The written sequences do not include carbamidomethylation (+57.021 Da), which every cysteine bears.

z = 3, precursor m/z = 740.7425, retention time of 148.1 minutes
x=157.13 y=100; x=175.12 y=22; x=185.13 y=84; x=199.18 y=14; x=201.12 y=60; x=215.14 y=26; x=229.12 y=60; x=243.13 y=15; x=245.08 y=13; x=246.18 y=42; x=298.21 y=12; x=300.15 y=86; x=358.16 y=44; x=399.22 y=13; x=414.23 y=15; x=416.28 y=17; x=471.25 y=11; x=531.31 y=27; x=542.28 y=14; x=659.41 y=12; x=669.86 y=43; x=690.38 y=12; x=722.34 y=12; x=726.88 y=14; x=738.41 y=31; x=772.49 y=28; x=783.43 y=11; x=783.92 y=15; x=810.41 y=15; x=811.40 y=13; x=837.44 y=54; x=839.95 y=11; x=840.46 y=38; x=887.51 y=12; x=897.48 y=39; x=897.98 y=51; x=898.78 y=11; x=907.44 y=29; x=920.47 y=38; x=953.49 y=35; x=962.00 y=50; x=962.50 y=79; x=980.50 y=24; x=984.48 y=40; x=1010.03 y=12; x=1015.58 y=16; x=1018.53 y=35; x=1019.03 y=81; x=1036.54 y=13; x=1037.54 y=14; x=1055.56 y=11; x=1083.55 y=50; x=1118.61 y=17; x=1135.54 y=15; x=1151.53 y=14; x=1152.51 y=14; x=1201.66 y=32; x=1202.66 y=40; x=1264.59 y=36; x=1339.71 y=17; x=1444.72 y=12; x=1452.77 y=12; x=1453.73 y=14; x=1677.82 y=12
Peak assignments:
| m/z | ion |
|---|---|
| 246.18 | y2 +VK |
| 416.28 | y4 +AV |
| 531.31 | y5 +D |
| 659.41 | y6 +K |
| 772.49 | y7 +L |
| 887.51 | y8 +D |
| 1015.58 | y9 +Q |
| 1201.66 | y10 +W |
| 669.86 | y11++ +H |
| 1452.77 | y12 +N |
| 726.88 | y12++ |
| 783.43 | y13++ +L |
| 897.48 | y15++ +DL |
| 962.00 | y16++ +E |
| 1018.53 | y17++ +I |
| 185.13 | b2 +AL |
| 298.21 | b3 +I |
| 542.28 | b5 +ED |
| 1037.54 | b18++ |
| 953.49 | y16-NH3++ |
| 1010.03 | y17-NH3++ |
| 157.13 | a2 |
| 358.16 | internal IED |
| 414.23 | internal KDAV |
| 471.25 | internal LIED |
| 897.98 | y15++ M+1 |
| 962.50 | y16++ M+1 |
| 1019.03 | y17++ M+1 |
| 1202.66 | y10 M+1 |
Top candidate: ALIEDLLNHWQDLKDAVVK
Probability: 0.99
PTMs: none
Formula: C101H162N26O30
Backbone bonds with an ion: 16 of 18
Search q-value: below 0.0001
Precursor neutral mass: 2219.206 Da
Stretches of unproven order: A1-L2, A16-V17

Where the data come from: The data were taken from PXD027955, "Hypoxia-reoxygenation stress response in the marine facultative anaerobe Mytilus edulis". The sample derives from Mytilus edulis. Protease for the digest: trypsin. The measurements were made on Q Exactive.